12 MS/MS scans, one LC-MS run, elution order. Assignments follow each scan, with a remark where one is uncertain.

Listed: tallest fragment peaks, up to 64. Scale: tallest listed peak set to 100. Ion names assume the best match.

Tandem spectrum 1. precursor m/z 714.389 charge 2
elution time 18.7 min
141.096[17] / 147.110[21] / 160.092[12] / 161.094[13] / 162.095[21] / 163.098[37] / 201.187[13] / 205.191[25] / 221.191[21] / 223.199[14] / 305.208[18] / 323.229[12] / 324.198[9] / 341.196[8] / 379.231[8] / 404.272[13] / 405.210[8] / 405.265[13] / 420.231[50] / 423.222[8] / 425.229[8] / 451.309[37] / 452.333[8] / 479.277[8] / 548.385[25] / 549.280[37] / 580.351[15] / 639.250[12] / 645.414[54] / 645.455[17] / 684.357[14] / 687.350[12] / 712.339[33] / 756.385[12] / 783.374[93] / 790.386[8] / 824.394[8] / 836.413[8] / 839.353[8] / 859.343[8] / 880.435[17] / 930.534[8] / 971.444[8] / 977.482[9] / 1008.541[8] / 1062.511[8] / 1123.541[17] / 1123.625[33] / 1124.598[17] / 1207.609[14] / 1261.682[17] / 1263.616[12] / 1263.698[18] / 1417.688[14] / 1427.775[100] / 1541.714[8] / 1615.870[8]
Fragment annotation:
305.208 → intact tag
420.231 → b1
451.309 → y1
549.280 → b2
645.414 → y3
684.357 → a3
712.339 → b3
783.374 → b4
880.435 → b5
977.482 → b6
1008.541 → y6
Top hit: (itraq8)-DEYAPPK(itraq8) 80%; anything else 20%
Observed mass: 1426.763 Da

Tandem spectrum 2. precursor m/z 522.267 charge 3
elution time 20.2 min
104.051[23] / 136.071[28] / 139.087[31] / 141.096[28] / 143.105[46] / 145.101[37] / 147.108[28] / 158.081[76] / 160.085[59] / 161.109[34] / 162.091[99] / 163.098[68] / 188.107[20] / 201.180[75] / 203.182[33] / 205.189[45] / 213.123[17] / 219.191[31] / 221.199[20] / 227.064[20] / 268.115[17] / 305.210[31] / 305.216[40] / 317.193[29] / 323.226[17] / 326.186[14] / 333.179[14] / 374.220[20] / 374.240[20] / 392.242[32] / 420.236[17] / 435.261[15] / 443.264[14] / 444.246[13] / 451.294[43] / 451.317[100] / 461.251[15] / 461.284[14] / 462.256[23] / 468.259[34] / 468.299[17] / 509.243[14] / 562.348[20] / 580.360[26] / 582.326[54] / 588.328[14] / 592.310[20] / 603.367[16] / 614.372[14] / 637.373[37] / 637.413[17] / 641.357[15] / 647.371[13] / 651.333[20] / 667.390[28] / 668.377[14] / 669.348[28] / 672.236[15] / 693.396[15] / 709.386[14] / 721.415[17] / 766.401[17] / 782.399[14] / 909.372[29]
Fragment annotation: no assignments
Top hit: unassigned
Observed mass: 1563.779 Da

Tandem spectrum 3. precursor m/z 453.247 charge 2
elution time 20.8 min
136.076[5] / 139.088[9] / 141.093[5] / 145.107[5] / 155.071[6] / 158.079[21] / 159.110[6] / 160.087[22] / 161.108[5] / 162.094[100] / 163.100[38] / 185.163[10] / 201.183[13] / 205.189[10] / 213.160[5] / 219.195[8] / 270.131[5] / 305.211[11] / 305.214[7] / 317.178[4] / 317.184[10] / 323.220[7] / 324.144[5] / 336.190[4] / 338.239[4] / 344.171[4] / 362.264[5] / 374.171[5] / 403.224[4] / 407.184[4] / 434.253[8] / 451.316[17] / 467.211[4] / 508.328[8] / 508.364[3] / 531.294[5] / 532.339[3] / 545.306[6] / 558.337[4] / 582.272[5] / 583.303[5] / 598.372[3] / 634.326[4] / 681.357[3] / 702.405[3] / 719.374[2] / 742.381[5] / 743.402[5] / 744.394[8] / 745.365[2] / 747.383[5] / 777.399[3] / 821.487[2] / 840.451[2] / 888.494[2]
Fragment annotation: no assignments
Top hit: not identified
Observed mass: 904.479 Da

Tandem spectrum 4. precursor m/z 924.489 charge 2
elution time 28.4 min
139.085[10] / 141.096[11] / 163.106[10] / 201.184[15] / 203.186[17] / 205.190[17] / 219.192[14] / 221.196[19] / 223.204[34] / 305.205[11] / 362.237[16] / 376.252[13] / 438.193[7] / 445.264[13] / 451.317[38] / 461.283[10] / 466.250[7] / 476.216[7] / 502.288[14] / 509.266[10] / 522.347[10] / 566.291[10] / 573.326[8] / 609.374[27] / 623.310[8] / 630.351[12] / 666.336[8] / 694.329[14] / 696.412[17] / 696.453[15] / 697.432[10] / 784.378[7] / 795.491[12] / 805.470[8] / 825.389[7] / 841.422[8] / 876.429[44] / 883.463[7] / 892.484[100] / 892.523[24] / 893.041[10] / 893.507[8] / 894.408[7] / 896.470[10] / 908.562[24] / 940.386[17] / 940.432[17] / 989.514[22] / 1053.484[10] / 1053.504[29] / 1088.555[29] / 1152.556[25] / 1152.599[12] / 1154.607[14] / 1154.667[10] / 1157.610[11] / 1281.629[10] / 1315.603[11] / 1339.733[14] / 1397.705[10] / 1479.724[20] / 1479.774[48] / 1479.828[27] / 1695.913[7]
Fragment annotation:
362.237 → b1
451.317 → y1
502.288 → b3-CH4SO
509.266 → b2
522.347 → y2
566.291 → b3
623.310 → b4
630.351 → b5-CH4SO
696.412 → y4
795.491 → y5
825.389 → b6
908.562 → y6
940.432 → b7
1053.504 → b8
1152.556 → b9
1339.733 → y11
Top hit: (itraq8)-GM(ox)GGAMDLVSSAK(itraq8) 99%
Theoretical neutral mass: 1846.9742 Da
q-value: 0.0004
Observed mass: 1846.963 Da

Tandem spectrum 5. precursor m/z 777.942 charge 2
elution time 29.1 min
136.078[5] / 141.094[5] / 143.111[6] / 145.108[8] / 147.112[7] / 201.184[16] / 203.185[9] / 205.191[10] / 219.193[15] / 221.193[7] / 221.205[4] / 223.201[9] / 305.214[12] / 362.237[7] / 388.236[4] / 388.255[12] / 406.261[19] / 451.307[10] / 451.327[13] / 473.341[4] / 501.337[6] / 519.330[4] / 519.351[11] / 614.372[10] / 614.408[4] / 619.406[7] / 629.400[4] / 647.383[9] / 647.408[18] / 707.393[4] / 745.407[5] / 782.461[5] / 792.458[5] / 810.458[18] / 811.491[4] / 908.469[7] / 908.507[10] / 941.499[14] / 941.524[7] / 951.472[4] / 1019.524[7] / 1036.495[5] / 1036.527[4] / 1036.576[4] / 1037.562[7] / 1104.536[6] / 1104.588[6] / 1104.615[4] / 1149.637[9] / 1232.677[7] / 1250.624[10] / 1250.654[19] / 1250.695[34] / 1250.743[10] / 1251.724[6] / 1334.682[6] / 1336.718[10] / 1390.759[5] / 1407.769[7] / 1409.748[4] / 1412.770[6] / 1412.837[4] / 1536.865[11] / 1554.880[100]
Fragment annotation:
136.078 → Y immonium
406.261 → b1
501.337 → b2-H2O
519.351 → b2
614.372 → y2
619.406 → a3
629.400 → b3-H2O
647.408 → b3
792.458 → b4-H2O
810.458 → b4
908.469 → y4
941.499 → b5
1019.524 → y5-NH3
1036.527 → y5
1104.588 → b6
1149.637 → y6
1554.880 → prec
Top hit: (itraq8)-TIQYMYK(itraq8) 99%
Theoretical neutral mass: 1553.8737 Da
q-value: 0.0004
Observed mass: 1553.869 Da

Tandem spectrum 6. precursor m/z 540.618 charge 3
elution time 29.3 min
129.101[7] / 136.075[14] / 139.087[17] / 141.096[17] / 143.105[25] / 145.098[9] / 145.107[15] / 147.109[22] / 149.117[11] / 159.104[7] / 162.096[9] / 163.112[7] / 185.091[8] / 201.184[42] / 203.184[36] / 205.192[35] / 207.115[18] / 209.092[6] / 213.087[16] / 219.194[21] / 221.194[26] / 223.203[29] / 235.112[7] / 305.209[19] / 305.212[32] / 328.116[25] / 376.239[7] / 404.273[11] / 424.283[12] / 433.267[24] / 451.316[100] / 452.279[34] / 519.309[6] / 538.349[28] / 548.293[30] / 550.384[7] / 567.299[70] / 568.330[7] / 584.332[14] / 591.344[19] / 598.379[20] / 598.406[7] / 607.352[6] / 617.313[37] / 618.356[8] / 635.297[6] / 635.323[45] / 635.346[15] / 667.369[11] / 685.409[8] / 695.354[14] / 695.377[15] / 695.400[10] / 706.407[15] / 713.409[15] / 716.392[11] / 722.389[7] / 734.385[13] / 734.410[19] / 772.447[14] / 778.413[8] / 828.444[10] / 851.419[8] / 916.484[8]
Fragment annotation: no assignments
Top hit: no peptide assigned
Observed mass: 1618.832 Da

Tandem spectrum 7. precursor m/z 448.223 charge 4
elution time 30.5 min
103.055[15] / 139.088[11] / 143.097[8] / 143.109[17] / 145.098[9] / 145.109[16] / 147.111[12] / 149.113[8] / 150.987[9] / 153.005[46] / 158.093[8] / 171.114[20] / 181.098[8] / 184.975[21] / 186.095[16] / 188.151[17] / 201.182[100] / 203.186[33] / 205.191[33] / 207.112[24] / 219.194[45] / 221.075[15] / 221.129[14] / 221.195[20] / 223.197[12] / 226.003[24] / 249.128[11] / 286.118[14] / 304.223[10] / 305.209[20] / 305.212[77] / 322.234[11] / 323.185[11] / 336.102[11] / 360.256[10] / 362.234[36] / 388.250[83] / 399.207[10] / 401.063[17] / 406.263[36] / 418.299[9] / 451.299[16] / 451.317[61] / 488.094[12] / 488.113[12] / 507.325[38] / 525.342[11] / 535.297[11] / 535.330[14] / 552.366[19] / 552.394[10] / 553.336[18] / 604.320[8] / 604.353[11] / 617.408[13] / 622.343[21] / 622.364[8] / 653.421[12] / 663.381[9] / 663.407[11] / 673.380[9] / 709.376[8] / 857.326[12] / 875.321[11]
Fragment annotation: no assignments
Top hit: no reliable match
Observed mass: 1788.863 Da

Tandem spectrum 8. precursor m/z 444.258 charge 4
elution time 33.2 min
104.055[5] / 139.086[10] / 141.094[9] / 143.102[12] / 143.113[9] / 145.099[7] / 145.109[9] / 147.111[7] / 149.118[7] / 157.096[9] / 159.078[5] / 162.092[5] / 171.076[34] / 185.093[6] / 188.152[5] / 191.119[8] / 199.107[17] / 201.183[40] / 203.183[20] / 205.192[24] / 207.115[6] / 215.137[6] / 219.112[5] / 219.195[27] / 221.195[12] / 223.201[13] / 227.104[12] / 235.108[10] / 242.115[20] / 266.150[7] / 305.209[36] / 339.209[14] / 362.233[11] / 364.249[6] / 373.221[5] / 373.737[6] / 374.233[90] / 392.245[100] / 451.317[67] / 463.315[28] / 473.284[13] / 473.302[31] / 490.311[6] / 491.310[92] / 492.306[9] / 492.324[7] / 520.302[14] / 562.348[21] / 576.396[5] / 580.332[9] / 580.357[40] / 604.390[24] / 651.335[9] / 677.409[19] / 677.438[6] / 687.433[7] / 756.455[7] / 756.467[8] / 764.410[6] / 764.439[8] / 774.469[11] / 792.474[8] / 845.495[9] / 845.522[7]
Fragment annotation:
157.096 → int(SP-CO)
185.093 → int(SP)
215.137 → int(LT)
219.112 → int(AF)
235.108 → int(FS)
305.209 → intact tag
339.209 → y3^2+
364.249 → a1
392.245 → b1
451.317 → y1
463.315 → a2
473.302 → b2-H2O
491.310 → b2
562.348 → y2-H2O
576.396 → a3
580.357 → y2
604.390 → b3
677.409 → y3
687.433 → b4-H2O
764.439 → y4
774.469 → b5-H2O
792.474 → b5
845.495 → b6-H2O
Top hit: (itraq8)-SVLTSAFSPEK(itraq8) 99%
Theoretical neutral mass: 1773.0134 Da
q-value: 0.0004
Observed mass: 1773.003 Da

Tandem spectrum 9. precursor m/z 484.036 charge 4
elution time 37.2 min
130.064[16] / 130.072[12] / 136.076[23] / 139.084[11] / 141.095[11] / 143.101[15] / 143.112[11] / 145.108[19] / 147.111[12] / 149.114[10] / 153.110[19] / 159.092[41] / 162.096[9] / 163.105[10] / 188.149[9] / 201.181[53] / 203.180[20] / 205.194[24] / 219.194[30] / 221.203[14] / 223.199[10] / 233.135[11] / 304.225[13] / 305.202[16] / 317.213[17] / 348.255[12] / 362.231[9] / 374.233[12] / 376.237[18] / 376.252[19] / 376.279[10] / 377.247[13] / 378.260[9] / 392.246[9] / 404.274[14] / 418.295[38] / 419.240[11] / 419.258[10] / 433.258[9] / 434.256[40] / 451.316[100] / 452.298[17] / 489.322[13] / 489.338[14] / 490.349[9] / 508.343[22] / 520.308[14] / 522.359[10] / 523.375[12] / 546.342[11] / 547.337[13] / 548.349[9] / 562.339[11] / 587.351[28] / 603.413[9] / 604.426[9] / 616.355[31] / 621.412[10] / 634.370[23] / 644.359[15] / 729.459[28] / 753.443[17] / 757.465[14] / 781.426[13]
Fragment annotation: no assignments
Top hit: no peptide assigned
Observed mass: 1932.115 Da

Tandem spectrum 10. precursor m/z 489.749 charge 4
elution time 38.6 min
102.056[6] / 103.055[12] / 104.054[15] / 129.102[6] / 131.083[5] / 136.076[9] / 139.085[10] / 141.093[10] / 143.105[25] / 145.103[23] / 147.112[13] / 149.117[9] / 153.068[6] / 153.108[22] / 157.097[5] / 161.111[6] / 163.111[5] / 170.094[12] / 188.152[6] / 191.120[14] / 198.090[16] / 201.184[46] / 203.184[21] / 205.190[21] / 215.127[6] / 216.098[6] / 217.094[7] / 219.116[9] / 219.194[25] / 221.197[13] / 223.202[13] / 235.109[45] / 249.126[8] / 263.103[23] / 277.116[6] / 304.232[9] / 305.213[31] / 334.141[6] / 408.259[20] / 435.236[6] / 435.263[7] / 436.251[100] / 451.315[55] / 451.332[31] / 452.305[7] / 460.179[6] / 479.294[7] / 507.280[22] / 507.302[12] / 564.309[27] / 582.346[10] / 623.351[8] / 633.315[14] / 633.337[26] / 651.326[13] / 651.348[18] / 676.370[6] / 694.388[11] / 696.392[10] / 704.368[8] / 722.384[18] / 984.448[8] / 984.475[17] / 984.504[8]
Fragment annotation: no assignments
Top hit: unidentified
Observed mass: 1954.967 Da

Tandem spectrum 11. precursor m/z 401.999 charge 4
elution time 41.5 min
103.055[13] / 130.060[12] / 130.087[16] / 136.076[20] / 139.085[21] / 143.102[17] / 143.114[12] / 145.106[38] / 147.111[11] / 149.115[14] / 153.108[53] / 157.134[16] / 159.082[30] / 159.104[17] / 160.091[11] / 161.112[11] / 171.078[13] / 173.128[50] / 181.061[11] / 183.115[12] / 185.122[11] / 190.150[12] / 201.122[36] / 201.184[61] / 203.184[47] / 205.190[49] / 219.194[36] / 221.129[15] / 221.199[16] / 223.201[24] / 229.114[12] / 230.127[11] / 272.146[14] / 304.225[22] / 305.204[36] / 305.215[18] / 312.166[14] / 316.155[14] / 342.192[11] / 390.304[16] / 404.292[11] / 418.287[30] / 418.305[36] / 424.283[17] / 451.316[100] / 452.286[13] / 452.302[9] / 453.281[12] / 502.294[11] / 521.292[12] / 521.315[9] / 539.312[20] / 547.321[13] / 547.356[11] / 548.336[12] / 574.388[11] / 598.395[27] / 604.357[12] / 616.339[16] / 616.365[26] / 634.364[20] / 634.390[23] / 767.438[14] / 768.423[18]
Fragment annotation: no assignments
Top hit: none found
Observed mass: 1603.967 Da

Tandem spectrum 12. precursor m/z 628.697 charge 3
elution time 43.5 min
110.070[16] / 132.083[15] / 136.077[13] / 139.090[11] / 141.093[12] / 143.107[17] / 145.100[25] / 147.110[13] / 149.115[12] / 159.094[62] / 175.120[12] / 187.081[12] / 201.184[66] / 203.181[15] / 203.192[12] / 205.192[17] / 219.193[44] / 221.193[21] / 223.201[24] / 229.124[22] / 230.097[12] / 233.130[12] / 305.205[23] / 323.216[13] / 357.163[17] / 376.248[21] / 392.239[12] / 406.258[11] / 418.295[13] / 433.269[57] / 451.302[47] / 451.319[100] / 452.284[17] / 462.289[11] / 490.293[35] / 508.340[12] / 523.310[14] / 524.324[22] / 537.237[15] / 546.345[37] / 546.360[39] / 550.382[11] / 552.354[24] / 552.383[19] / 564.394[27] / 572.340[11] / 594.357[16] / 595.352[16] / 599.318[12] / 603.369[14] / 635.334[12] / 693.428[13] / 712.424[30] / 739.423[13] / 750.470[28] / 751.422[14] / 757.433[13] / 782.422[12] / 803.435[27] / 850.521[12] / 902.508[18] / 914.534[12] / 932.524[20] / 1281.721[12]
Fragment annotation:
433.269 → b1
451.319 → y1
546.360 → b2
803.435 → b4
902.508 → b5
Top hit: (itraq8)-QIPC(cam)VVSMLTK(itraq8) 60%; anything else 40%
Observed mass: 1883.069 Da

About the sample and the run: organism=Felis catus. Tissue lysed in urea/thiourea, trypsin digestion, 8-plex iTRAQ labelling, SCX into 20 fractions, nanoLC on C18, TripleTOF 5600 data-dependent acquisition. Conditions of this sample: time: 7 days post-infection. Protease used: trypsin. The mass spectrometer was TripleTOF 5600.